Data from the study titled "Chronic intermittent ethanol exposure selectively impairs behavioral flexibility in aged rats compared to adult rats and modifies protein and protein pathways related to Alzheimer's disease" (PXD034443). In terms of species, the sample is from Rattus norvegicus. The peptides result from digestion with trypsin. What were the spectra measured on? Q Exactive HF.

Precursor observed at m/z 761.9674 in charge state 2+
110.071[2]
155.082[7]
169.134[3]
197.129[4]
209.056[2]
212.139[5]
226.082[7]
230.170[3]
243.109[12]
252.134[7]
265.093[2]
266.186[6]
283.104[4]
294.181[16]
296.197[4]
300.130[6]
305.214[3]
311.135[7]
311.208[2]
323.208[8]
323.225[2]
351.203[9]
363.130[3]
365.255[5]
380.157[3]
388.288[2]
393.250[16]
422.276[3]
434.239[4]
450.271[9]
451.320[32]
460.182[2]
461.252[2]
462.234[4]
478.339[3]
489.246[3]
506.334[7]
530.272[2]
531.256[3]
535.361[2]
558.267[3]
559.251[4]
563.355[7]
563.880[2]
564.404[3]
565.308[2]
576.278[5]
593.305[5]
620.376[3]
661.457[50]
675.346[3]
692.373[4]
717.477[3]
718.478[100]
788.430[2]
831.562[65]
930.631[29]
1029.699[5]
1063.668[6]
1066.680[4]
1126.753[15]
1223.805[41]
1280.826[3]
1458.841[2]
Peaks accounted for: 451.320 -> y1 +K(tmtpro), 564.404 -> y2 +I, 661.457 -> y3 +P, 718.478 -> y4 +G, 831.562 -> y5 +L, 930.631 -> y6 +V, 1029.699 -> y7 +V, 1126.753 -> y8 +P, 563.880 -> y8 2+, 1223.805 -> y9 +P, 1280.826 -> y10 +G, 243.109 -> b2 +NQ, 300.130 -> b3 +G, 593.305 -> b6 +PPV, 692.373 -> b7 +V, 226.082 -> b2-NH3, 283.104 -> b3-NH3, 380.157 -> b4-NH3, 576.278 -> b6-NH3, 675.346 -> b7-NH3, 788.430 -> b8-NH3, 565.308 -> a6, 155.082 -> internal-GP, 169.134 -> internal-PV-CO, 197.129 -> internal-PV, 252.134 -> internal-GPP, 294.181 -> internal-PPV, 296.197 -> internal-PVV, 351.203 -> internal-GPPV, 393.250 -> internal-PPVV, 506.334 -> internal-PPVVL, 563.355 -> internal-PPVVLG, 305.214 -> whole tag
Assignment: NQGPPVVLGPIK(tmtpro)
ID confidence: near certain, 99%
PTMs: a TMTpro tag on K12 | Theoretical neutral mass: 1521.9204 Da | Precursor error: -0.1 ppm | Matched intensity: 81% | Bonds covered: 10 of 11 | From protein: Microtubule-associated protein 6 (Map6, Q63560) | Protein positions: 875-886 | Organism: Rattus norvegicus | Precursor neutral mass: 1521.920 Da | Order not fixed by the main ion series: N1-Q2